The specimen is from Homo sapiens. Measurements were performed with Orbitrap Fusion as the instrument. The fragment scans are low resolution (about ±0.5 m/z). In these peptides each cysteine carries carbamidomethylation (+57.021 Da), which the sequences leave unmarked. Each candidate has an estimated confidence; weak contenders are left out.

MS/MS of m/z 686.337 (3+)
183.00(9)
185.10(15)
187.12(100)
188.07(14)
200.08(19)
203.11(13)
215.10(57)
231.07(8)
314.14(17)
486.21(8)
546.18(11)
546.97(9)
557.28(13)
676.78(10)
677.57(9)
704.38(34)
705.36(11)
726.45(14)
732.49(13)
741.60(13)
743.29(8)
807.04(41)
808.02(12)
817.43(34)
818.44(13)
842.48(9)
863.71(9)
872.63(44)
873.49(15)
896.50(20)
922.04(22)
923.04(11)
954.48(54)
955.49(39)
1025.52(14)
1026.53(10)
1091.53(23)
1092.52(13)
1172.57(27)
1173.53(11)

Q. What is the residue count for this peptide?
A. 17 residues in total.

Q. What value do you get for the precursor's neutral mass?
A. In daltons, 2055.989, from (m/z − 1.00728) × 3.

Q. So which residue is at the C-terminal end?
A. R = arginine.

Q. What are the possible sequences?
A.
* DVVMMENFHHIFATLSR[+10.0083], near certain, 99%

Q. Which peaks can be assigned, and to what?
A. 187.12 a2 | 215.10 b2 | 954.48 y8 | 872.63 y14 2+ | 807.04 y13 2+ | 955.49 y8 13C | 704.38 y6 | 817.43 y7 | 1091.53 y9 | 922.04 y15 2+ | 314.14 b3 | 185.10 y1 | 818.44 y7 13C | 741.60 y12 2+ | 557.28 y5 | 732.49 y12-H2O 2+ | 1092.52 y9 13C | 546.18 y9 2+ | 676.78 y11 2+ | 486.21 y4